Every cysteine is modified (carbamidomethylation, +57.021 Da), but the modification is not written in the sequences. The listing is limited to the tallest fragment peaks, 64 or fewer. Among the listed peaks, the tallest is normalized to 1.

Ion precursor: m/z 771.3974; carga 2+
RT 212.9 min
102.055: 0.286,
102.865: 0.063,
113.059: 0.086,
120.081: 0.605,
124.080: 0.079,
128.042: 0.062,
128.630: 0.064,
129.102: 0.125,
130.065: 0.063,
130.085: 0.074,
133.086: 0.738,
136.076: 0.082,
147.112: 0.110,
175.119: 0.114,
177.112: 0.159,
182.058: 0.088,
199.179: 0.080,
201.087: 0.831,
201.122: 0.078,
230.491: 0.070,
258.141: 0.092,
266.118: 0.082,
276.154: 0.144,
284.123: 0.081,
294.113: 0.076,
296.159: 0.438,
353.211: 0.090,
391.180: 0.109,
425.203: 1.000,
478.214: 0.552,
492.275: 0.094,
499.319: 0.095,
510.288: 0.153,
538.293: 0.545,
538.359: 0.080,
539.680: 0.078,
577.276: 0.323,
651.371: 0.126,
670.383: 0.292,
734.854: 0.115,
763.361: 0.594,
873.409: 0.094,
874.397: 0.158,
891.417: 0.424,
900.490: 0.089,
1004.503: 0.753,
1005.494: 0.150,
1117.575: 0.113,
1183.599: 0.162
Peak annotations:
| m/z | ion |
|---|---|
| 147.112 | y(1) |
| 276.154 | y(2) |
| 391.180 | y(3) |
| 478.214 | y(4) |
| 577.276 | y(5) |
| 763.361 | y(6) |
| 891.417 | y(7) |
| 1004.503 | y(8) |
| 1117.575 | y(9) |
| 296.159 | b(3) |
| 425.203 | b(4) |
| 538.293 | b(5) |
| 651.371 | b(6) |
| 129.102 | y(1)-H2O |
| 130.085 | y(1)-NH3 |
| 258.141 | y(2)-H2O |
| 873.409 | y(7)-H2O |
| 874.397 | y(7)-NH3 |
| 510.288 | a(5) |
| 201.087 | int(AE) |
| 102.055 | Imm-E |
Peptide matches:
#1 [Gln->pyro-Glu]-QIAEIIQWVSDEK (prob. 0.99)
Modifications: cyclisation to pyroglutamate on the N-terminus
Molecular formula: C70H108N16O23
Precursor error: +1.9 ppm
Explained intensity: 64%
Cleavages seen: 10 of 12
Protein: Serine/threonine-protein kinase MRCK beta (CDC42BPB, Q9Y5S2)
Position in protein: 817-829

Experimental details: Source species: Homo sapiens. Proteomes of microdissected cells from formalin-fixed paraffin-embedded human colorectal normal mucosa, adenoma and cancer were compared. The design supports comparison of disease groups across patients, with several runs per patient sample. Sample conditions: material: colorectal tissue, microdissected cells (FFPE); clinical group: adenoma. Fragmentation: HCD.